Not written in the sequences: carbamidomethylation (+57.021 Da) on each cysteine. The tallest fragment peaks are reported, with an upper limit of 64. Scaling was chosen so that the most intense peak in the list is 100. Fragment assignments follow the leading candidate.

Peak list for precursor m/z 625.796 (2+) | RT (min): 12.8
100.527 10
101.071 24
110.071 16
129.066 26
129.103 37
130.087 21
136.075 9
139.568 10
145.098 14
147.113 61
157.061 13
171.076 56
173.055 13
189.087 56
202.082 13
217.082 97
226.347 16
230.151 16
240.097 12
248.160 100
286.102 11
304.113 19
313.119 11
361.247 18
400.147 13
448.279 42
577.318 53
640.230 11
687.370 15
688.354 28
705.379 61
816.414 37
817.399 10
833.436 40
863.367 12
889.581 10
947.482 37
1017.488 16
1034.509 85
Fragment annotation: y1 = 147.113 | y2 = 248.160 | y3 = 361.247 | y4 = 448.279 | y5 = 577.318 | y6 = 705.379 | y7 = 833.436 | y8 = 947.482 | y9 = 1034.509 | b2 = 217.082 | b3 = 304.113 | y1-H2O = 129.103 | y1-NH3 = 130.087 | y2-H2O = 230.151 | y6-H2O = 687.370 | y6-NH3 = 688.354 | y7-NH3 = 816.414 | y9-NH3 = 1017.488 | b3-H2O = 286.102 | b4-H2O = 400.147 | a2 = 189.087 | int. SN = 202.082 | immonium Q = 101.071
Peptide matches:
  TDSNQQESITK: very high, 99%
Modified residues: none; Elemental formula: C49H83N15O23; Theoretical neutral mass: 1249.5786 Da; Cleavages seen: 9 of 10; Organism: Homo sapiens; Neutral mass: 1249.577 Da; Specificity: one end was not made by the enzyme; Residues the ladder does not order: T1-D2

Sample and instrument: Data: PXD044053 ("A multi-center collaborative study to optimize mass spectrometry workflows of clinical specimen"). Sample species: Homo sapiens. The sample was digested using trypsin. Precursors were fragmented using HCD.